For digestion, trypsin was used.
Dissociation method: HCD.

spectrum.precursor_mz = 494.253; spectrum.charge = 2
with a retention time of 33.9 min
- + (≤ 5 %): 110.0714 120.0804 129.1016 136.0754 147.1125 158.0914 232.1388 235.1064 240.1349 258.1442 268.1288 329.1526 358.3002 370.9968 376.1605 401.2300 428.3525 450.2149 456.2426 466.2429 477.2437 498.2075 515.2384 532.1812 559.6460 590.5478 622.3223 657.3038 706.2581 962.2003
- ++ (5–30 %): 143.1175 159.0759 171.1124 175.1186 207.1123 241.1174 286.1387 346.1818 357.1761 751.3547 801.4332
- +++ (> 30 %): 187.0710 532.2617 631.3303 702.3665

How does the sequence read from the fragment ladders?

Precursor m/z 494.253 at 2+ works out to 986.491 Da neutral mass.

The y-ion series, read from the C-terminus, with a start of 19.018 (water plus a proton):
y1 175.1186: +156.1008 = R
y2 232.1388: +57.0202 = G
y3 346.1818: +114.0430 = N
y4 532.2617: +186.0799 = W
y5 631.3303: +99.0686 = V
y6 702.3665: +71.0362 = A
y7 801.4332: +99.0667 = V
End of the y ladder to MH+: 186.07 = possibly W, or A + D, or E + G (order not shown)

b-ion series, N-terminus onward, starting at 1.007 (a proton):
b? 187.0710: +186.0637 = possibly W, or A + D, or E + G (order not shown)
b? 286.1387: +99.0677 = V
b? 357.1761: +71.0374 = A
b? 456.2426: +99.0665 = V

Sequence with mass gaps: [186.0637]VAVWNGR.

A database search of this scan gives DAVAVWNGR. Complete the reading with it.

186.0637: DA, 186.064 by calculation
Its calculated mass is 986.493 Da, and the precursor gives 986.491.

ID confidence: 99%
Peak assignments: 143.1175 (AV-28 internal), 158.0914 (y1-17), 159.0759 (a2), 171.1124 (AV internal), 175.1186 (y1), 187.0710 (b2), 232.1388 (y2), 258.1442 (a3), 268.1288 (b3-18), 286.1387 (b3), 329.1526 (y3-17), 346.1818 (y3), 357.1761 (b4), 456.2426 (b5), 515.2384 (y4-17), 532.2617 (y4), 631.3303 (y5), 702.3665 (y6), 801.4332 (y7)